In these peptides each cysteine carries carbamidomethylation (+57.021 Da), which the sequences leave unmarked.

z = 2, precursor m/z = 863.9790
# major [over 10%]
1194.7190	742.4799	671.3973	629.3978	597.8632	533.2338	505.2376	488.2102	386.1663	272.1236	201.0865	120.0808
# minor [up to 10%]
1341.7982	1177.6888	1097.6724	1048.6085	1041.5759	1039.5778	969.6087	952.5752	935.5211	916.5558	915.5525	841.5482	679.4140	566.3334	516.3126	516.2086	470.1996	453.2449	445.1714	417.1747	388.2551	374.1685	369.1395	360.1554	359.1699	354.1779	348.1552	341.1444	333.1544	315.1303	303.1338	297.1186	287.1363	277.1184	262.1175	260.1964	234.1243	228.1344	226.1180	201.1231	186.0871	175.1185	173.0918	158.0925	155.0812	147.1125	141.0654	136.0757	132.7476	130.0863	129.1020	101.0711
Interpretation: AEANFPGAQVILQQLK, very high
Mods: none; Monoisotopic mass: 1725.9414 Da; Mass error: +1.2 ppm; Intensity explained: 79%; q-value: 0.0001; Protein's organism: Marchantia polymorpha; Neutral mass: 1725.943 Da; Residues whose order the peaks leave open: A1-E2, G7-A8
Peak assignments:
147.11  y1
260.20  y2
388.26  y3
516.31  y4
629.40  y5
742.48  y6
841.55  y7
969.61  y8
1097.67  y10
1194.72  y11
597.86  y11^2
1341.80  y12
671.40  y12^2
201.09  b2
272.12  b3
386.17  b4
533.23  b5
129.10  y1-H2O
130.09  y1-NH3
952.58  y8-NH3
1177.69  y11-NH3
369.14  b4-NH3
516.21  b5-NH3
173.09  a2
505.24  a5
155.08  PG internal
158.09  AN-CO internal
186.09  AN internal
226.12  PGA internal
228.13  QV internal
234.12  NF-CO internal
262.12  NF internal
297.12  EAN-H2O internal
315.13  EAN internal
333.15  ANF internal
354.18  PGAQ internal
359.17  NFP internal
453.24  PGAQV internal
101.07  Imm-Q
120.08  Imm-F

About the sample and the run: The sample was obtained from Marchantia polymorpha. Sample conditions: run type: fraction series; material: thallus with rhizoids; pooled conditions: Tak-1, Tak-2, Mpfer-1, Mpmri-1; extract: strong cation exchange fractionation; fraction: SCX fraction 7. The digesting enzyme was trypsin. For these measurements the instrument was Q Exactive Plus and fragmentation was done by HCD.